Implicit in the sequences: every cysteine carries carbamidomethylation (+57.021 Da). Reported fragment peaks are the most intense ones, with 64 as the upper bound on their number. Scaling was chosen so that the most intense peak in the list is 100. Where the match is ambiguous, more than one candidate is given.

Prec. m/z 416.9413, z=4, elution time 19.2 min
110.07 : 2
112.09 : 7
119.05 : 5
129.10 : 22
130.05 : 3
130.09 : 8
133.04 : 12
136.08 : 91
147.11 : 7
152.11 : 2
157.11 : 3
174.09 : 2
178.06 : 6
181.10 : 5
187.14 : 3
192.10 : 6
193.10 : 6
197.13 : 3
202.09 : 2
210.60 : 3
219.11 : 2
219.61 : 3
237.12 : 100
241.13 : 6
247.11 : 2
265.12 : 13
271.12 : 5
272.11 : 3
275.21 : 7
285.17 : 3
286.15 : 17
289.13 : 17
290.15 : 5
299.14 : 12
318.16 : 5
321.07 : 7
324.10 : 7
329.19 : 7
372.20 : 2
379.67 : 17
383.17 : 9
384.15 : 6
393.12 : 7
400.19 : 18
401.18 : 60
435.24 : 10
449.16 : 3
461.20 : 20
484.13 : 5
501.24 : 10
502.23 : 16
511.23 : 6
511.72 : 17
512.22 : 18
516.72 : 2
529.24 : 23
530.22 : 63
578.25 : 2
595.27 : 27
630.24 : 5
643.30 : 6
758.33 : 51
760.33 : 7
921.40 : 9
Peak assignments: 147.11 [y1 +K], 275.21 [y2 +K], 435.24 [y3 +C], 595.27 [y4 +C], 758.33 [y5 +Y], 379.67 [y5++], 921.40 [y6 +Y], 461.20 [y6++], 511.72 [y7++ +T], 286.15 [b2 +RE], 401.18 [b3 +N(deam)], 530.22 [b4 +E], 643.30 [b5 +L], 129.10 [y1-H2O], 130.09 [y1-NH3], 578.25 [y4-NH3], 383.17 [b3-H2O], 384.15 [b3-NH3], 502.23 [a4], 237.12 [int TY-CO], 247.11 [int TY-H2O], 265.12 [int TY], 289.13 [int CK], 321.07 [int CC], 324.10 [int YC], 449.16 [int CCK], 484.13 [int YCC], 112.09 [imm(R-NH3)], 133.04 [imm(C(cam))], 136.08 [imm(Y)]
Suggested sequence: REN(deam)ELTYYCCKK (confidence 0.99)
Elemental formula: C70H109N19O24S2 | Monoisotopic mass: 1663.7334 Da | Protein match: CD59 glycoprotein (CD59, P13987) | Species: Homo sapiens | Observed mass: 1663.736 Da

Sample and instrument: Species: Homo sapiens. Ions fragmented via HCD.